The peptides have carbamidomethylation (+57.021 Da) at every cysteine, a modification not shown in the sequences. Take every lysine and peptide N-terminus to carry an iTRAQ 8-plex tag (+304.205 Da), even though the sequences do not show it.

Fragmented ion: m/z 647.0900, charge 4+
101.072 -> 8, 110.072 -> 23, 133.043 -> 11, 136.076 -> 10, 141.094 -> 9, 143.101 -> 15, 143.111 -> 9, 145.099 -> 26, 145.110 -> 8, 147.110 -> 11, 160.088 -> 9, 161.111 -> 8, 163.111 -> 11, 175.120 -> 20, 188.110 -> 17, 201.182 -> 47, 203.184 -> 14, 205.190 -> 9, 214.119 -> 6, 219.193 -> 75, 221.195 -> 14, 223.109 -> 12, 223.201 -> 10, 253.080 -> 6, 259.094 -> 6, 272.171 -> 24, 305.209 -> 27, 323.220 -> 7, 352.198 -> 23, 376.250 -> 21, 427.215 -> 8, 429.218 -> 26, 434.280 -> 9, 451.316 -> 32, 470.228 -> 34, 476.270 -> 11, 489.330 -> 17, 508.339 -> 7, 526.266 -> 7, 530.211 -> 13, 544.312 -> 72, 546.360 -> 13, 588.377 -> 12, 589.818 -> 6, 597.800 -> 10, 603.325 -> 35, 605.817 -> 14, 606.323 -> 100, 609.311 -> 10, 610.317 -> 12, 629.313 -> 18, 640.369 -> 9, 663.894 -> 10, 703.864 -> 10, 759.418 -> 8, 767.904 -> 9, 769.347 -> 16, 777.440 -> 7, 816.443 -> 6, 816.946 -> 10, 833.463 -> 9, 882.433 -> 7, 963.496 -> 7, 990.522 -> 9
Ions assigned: 451.32 -> y1 +K, 588.38 -> y2 +H, 376.25 -> b1 +A, 489.33 -> b2 +I, 546.36 -> b3 +G, 777.44 -> b6 +SGS, 963.50 -> b8 +EG, 703.86 -> y9-NH3++, 767.90 -> y10-NH3++, 759.42 -> b6-H2O, 101.07 -> immonium Q, 110.07 -> immonium H, 136.08 -> immonium Y
Leading candidate: AIGSGSEGAQQSLQESYHK
Estimated confidence: strong
Monoisotopic mass: 2584.3343 Da
Bond coverage: 7 of 18
Measured neutral mass: 2584.331 Da
Residues whose order the peaks leave open: S4-S6, E7-G8, A9-Y17

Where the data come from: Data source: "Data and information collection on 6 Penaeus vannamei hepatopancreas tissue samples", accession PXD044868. The biological source of the sample is Penaeus vannamei. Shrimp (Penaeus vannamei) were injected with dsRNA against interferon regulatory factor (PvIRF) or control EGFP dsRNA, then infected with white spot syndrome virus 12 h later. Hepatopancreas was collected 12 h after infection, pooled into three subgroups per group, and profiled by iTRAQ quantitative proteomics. The sample: material: hepatopancreas; treatment: white spot syndrome virus infection; time: 12 h post infection. Digestion of the proteins employed trypsin. Note that the instrument was Q Exactive HF.